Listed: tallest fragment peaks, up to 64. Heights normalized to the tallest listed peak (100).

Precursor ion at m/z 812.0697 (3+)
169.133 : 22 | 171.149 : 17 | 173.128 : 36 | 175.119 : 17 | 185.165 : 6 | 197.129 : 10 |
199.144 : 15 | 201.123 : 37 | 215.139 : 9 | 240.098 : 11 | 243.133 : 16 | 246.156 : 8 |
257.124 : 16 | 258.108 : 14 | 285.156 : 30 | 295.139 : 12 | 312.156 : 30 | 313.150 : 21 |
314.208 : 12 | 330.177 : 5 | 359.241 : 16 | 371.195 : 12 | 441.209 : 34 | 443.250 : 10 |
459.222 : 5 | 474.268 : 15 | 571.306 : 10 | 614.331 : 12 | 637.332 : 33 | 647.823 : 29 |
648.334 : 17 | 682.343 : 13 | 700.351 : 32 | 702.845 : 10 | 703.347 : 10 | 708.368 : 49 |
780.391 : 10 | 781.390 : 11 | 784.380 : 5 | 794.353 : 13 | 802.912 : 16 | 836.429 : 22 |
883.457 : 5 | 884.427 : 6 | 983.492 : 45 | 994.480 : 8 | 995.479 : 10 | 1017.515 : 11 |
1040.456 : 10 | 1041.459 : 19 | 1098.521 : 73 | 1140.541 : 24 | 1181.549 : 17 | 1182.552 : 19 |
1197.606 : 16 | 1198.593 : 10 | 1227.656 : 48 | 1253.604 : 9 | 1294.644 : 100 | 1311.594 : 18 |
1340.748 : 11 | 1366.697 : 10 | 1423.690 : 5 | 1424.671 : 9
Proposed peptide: TVLEQEPSQQPVDFQAYDIAR 99%
PTMs: none
Chemical formula: C107H164N28O37
Mass error: +2.5 ppm
From protein: Uncharacterized protein (Pden_2078, A1B3S6)
Residues whose order the peaks leave open: T1-V2, P7-S8
Assigned peaks: int. PV-CO (169.133), a2+ (173.128), y1+ (175.119), int. PV (197.129), b2+ (201.123), int. LE-CO (215.139), int. EQ-H2O (240.098), int. LE (243.133), y2+ (246.156), int. QQ (257.124), int. EQ (258.108), int. PSQ-H2O (295.139), int. PVD (312.156), int. PSQ (313.150), b3+ (314.208), y3+ (359.241), int. LEQ (371.195), int. PSQQ (441.209), b4+ (443.250), int. PVDF (459.222), y4+ (474.268), b5+ (571.306), y5+ (637.332), y11++ (647.823), b6-H2O+ (682.343), b6+ (700.351), y12-H2O++ (702.845), y12-NH3++ (703.347), y6+ (708.368), y7+ (836.429), b8+ (884.427), y8+ (983.492), b9-H2O+ (994.480), b9-NH3+ (995.479), y9+ (1098.521), b10+ (1140.541), y10+ (1197.606), y11+ (1294.644)

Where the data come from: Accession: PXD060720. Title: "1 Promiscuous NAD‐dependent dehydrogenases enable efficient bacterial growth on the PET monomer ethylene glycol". The sample analysed here came from Paracoccus denitrificans SD1. The protease used was trypsin. Fragmentation: HCD; instrument: Orbitrap Exploris 480.